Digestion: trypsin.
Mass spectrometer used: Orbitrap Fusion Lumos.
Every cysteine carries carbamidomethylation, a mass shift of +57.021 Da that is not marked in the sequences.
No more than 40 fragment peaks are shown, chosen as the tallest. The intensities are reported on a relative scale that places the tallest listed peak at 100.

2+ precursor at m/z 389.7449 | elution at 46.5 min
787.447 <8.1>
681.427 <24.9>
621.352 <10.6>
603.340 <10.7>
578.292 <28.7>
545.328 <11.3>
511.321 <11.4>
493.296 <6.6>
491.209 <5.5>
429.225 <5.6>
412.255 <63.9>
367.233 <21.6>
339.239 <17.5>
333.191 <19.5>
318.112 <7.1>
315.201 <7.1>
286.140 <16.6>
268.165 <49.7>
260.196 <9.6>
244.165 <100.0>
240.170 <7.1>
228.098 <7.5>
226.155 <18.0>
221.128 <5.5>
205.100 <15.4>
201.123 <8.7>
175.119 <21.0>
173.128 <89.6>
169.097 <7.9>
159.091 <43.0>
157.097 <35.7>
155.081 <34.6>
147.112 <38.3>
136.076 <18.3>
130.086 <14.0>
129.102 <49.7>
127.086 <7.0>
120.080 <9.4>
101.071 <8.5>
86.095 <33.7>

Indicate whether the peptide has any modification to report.
No, none to report.

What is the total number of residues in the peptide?
It contains 8 residues.

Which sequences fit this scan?
PGLVPAPK, 99%

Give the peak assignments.
244.17 is y2; 412.26 is y4; 129.10 is y1-H2O; 268.17 is b3; 147.11 is y1; 155.08 is b2; 86.10 is imm. L/I; 681.43 is y7; 367.23 is b4; 226.16 is y2-H2O; 339.24 is a4; 130.09 is y1-NH3; 511.32 is y5; 169.10 is internal-PA; 315.20 is y3; 240.17 is a3; 127.09 is a2